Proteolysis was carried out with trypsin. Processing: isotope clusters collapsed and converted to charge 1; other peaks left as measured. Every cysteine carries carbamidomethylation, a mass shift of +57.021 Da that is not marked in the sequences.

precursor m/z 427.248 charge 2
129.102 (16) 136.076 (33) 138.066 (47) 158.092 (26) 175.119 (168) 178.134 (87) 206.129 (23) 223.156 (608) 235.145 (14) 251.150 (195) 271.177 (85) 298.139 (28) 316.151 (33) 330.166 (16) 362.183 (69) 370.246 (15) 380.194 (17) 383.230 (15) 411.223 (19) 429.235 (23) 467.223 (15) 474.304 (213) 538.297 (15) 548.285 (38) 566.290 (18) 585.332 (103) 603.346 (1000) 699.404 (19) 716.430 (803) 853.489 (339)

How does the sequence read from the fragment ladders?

Precursor m/z = 427.248, charge = 2+, neutral mass = 852.481 Da.

From a start of water plus a proton (19.018), the y ions read from the C-terminal end:
y1 175.119: +156.101 = R
y? 474.304: +299.185 = unidentified residues
y? 603.346: +129.042 = E
y? 716.430: +113.084 = L/I
Last y ion to whole peptide (MH+): 137.06 = H

b series, N-terminal residue first, counted from a proton (1.007):
b2 251.150: +250.143 = tentatively H + L/I, order unknown
b3 380.194: +129.044 = E
b4 467.223: +87.029 = S
b5 566.290: +99.067 = V
Step from the final b ion to the whole peptide (MH+ - H2O): 269.19 = tentatively L/I + R, order unknown

Joining the ladders at b 566.290 and y 175.119: 113.09 = L/I

Match = HIESVIR, mass (calc.) = 852.482 Da. Telling L from I takes more than these masses.

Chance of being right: 99%
Explained peaks:
| m/z | ion |
|---|---|
| 175.119 | y_1 +R |
| 474.304 | y_4 +SVI |
| 603.346 | y_5 +E |
| 716.430 | y_6 +I |
| 251.150 | b_2 +HI |
| 380.194 | b_3 +E |
| 467.223 | b_4 +S |
| 566.290 | b_5 +V |
| 158.092 | y_1-NH3 |
| 271.177 | y_2-NH3 |
| 370.246 | y_3-NH3 |
| 585.332 | y_5-H2O |
| 699.404 | y_6-NH3 |
| 362.183 | b_3-H2O |
| 548.285 | b_5-H2O |
| 223.156 | a_2 |
| 538.297 | a_5 |
| 853.489 | precursor |
| 298.139 | int. ESV-H2O |
| 316.151 | int. ESV |
| 330.166 | int. IES |
| 429.235 | int. IESV |